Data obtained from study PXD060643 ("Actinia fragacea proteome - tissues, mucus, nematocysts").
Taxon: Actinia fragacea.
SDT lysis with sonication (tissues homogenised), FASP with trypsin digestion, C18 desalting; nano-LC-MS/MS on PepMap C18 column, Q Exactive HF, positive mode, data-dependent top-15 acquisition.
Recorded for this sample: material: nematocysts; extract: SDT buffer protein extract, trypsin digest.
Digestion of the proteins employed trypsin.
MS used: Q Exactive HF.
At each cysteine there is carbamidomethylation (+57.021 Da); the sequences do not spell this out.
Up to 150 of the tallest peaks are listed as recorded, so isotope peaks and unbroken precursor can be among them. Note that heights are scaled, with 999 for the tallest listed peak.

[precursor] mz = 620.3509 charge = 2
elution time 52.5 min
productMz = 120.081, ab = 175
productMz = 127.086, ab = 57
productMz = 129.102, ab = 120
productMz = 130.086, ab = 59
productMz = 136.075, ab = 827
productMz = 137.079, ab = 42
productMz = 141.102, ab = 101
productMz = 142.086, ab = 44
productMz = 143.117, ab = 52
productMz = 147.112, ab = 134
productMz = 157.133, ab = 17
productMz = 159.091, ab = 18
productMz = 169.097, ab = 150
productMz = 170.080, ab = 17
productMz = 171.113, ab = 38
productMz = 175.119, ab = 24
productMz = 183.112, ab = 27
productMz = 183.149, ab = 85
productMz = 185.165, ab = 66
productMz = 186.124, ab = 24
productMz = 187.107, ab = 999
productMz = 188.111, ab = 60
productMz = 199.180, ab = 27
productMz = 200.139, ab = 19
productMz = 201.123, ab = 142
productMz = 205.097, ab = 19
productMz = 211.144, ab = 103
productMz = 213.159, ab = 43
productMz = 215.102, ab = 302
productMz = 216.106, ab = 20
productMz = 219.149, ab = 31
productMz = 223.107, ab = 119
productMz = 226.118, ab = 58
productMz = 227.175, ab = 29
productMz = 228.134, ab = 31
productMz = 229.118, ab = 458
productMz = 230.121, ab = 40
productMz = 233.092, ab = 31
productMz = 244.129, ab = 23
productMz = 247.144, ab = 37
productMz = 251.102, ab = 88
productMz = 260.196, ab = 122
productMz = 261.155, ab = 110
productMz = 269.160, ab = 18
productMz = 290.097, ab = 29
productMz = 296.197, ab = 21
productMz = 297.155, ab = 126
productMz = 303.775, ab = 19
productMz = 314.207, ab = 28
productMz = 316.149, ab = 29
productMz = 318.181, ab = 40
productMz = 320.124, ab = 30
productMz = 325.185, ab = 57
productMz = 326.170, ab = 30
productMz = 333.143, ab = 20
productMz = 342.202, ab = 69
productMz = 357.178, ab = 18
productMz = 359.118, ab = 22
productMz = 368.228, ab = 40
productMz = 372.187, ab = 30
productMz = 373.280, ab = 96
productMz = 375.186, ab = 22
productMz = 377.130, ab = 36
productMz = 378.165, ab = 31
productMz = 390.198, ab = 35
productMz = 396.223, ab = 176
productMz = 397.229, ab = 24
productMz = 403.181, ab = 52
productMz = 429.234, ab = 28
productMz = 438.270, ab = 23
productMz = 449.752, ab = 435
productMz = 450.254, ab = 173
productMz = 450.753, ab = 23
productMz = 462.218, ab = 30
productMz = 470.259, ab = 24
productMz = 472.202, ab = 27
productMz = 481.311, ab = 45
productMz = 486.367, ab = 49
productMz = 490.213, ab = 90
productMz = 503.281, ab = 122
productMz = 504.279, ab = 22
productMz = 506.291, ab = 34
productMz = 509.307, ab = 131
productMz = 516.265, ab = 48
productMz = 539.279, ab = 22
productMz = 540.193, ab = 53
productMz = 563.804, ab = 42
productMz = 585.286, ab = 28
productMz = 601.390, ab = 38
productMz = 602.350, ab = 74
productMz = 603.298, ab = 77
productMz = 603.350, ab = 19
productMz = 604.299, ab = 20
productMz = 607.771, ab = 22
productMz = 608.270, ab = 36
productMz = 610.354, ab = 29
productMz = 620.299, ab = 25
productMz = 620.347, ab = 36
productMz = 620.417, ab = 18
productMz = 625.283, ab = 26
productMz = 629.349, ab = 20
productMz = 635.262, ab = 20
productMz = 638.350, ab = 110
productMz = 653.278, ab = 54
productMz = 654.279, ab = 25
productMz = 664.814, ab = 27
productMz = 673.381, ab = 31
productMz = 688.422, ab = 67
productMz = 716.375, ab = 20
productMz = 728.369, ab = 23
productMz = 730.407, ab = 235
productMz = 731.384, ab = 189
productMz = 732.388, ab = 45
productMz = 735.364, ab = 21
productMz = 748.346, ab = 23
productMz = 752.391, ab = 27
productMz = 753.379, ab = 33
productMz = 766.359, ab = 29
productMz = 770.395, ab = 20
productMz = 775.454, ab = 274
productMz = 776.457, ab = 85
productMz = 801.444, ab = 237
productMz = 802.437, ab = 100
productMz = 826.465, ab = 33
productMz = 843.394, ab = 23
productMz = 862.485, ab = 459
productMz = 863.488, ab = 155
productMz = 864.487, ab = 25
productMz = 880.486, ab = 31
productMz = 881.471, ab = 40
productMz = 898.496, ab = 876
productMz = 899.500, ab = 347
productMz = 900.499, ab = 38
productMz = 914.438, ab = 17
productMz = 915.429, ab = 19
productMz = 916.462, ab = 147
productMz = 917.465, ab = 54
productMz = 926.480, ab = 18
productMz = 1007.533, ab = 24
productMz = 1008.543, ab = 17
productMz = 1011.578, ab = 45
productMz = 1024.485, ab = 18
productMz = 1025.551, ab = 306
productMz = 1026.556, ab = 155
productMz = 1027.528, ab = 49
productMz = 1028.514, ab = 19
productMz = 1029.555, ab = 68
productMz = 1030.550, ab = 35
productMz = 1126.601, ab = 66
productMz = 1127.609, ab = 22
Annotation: y1 +K = 147.11, y2 +N = 261.16, y3 +E = 390.20, y4 +L = 503.28, y5 +V = 602.35, y6 +A = 673.38, y7 +G = 730.41, y8 +A = 801.44, y9 +P = 898.50, y9^2 = 449.75, y10 +I = 1011.58, y10^2 = 506.29, y11 +D = 1126.60, y11^2 = 563.80, b2 +ID = 229.12, b3 +I = 342.20, b7 = 638.35, y1-H2O = 129.10, y1-NH3 = 130.09, y2-NH3 = 244.13, y3-H2O = 372.19, y9-H2O = 880.49, y9-NH3 = 881.47, a2 = 201.12, a3 = 314.21, a7 = 610.35, precursor^2 = 620.35, int(PAG) = 226.12, int(GAV) = 228.13, int(PAGA) = 297.16, int(DIP) = 326.17, int(LEN) = 357.18, int(PAGAV) = 396.22, int(PAGAVL) = 509.31, b2 13C = 230.12, int(PAGAV) 13C = 397.23, y9^2 13C = 450.25, y9^2 13C2 = 450.75, y5 13C = 603.35, y9 13C = 899.50, y9 13C2 = 900.50, y11 13C = 1127.61
First choice: IDIPAGAVLENK
Confidence in the match: very strong
Mods: none; Share of listed intensity explained: 38%; Bonds covered: 11 of 11; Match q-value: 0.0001; Source protein: UTP--glucose-1-phosphate uridylyltransferase (LOC116294383, A0A6P8HYV3); Protein positions: 477-488; Observed mass: 1238.687 Da
Likely co-fragmented peptide: DVYSSSDIILK, 2+, precursor 620.33. Ions: b2 = 215.10, y2 = 260.20, y3 = 373.28, b3 = 378.17, y4 = 486.37, y5 = 601.39, y6 = 688.42, y7 = 775.45, y8 = 862.49, y9 = 1025.55